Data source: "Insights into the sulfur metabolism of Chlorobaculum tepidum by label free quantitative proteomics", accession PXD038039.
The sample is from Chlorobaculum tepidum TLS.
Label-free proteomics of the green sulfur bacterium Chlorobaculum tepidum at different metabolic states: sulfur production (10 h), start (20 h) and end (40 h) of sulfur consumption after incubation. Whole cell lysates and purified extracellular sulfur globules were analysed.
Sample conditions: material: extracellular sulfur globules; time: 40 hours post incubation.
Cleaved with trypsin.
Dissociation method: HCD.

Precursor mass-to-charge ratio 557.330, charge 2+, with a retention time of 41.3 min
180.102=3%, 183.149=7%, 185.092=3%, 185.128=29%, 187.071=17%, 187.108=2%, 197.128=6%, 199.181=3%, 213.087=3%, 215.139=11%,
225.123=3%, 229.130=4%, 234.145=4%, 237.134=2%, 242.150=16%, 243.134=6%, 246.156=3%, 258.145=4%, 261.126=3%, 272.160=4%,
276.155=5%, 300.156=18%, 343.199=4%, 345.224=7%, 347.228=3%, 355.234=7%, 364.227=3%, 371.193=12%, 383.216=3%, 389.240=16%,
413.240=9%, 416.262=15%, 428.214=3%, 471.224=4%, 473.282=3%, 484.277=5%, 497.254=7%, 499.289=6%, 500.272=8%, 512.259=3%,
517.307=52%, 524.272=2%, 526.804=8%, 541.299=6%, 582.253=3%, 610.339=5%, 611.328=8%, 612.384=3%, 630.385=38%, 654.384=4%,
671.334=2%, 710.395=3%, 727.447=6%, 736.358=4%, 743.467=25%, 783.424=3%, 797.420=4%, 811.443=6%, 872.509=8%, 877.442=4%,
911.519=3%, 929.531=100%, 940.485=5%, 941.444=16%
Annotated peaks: 276.155: y2 +EK, 389.240: y3 +L, 630.385: y5 +IQ, 743.467: y6 +I, 872.509: y7 +E, 929.531: y8 +G, 185.128: b2 +AL, 242.150: b3 +G, 371.193: b4 +E, 484.277: b5 +I, 258.145: y2-H2O, 499.289: y4-H2O, 500.272: y4-NH3, 911.519: y8-H2O, 343.199: a4, 187.071: internal-GE, 215.139: internal-EI-CO, 225.123: internal-EI-H2O, 243.134: internal-EI, 300.156: internal-LGE, 355.234: internal-IIQ, 413.240: internal-LGEI
Assignment: ALGEIIQLEK (confidence 99%)
PTMs: none; Molecular formula: C50H88N12O16; Theoretical neutral mass: 1112.6441 Da; Intensity explained: 59%; Cleavages seen: 6 of 9; Species: Chlorobaculum tepidum; Precursor neutral mass: 1112.645 Da; Order taken from the database: A1-L2, I6-Q7, E9-K10
Looks chimeric with: LM[Oxidation]VHISEDPLTAVAR [z=3] - 246.156: y2, 261.126: b2, 345.224: y3, 416.262: y4, 497.254: b4, 517.307: y5, 610.339: b5, 727.447: y7, 941.444: b8